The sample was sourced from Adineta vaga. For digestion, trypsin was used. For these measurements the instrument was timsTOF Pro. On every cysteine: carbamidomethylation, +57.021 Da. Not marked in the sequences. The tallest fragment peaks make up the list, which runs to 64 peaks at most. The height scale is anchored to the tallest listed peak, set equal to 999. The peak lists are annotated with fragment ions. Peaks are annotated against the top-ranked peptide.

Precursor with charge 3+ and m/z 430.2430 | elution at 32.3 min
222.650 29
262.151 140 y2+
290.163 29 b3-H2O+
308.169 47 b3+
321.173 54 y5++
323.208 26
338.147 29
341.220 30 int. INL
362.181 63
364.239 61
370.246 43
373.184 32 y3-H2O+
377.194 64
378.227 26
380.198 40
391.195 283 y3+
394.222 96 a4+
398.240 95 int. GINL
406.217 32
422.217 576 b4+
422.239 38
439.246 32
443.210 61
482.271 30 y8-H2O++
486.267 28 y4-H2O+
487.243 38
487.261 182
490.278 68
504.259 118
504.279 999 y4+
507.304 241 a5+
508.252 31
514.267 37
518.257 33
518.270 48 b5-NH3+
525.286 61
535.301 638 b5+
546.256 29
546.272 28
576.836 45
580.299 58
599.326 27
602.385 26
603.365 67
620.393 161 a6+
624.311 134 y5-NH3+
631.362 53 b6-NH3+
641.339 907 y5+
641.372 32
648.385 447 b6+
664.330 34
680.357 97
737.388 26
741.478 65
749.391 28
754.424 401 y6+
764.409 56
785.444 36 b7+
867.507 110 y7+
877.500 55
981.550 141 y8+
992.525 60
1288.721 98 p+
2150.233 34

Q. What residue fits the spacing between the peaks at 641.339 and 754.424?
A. Taking the difference yields 113.085, in agreement with leucine or isoleucine (L/I), residue mass 113.084.

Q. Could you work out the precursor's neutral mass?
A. The value is 1287.707 Da, the product of (m/z − 1.00728) and 3.

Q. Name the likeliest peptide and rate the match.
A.
  HGINLLHIESR - 99%

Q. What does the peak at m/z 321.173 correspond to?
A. m/z 321.173 is identified as y5++, representing the last 5 residues (HIESR), charge 2+.